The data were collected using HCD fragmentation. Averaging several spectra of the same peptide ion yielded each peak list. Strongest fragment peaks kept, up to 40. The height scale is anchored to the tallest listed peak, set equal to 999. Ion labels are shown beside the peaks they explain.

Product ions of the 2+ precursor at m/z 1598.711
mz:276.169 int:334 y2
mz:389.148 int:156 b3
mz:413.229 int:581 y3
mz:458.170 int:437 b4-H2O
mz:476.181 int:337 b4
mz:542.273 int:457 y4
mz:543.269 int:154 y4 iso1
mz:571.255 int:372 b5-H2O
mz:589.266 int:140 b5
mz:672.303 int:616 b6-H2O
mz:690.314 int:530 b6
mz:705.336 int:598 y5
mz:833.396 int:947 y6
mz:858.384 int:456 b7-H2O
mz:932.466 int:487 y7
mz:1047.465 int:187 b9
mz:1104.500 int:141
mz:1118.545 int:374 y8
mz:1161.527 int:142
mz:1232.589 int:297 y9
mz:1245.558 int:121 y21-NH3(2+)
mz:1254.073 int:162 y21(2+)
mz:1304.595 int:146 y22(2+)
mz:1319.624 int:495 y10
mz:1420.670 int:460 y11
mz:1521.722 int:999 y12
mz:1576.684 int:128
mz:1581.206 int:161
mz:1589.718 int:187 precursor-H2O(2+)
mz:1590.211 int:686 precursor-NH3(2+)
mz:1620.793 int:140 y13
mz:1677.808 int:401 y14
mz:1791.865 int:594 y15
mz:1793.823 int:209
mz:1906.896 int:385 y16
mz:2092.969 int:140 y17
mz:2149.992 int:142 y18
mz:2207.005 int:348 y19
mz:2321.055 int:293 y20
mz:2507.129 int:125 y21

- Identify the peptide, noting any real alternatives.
  Q(pyro)NYSLTWNGGWDNGVTTSNWVQYEHTR 99%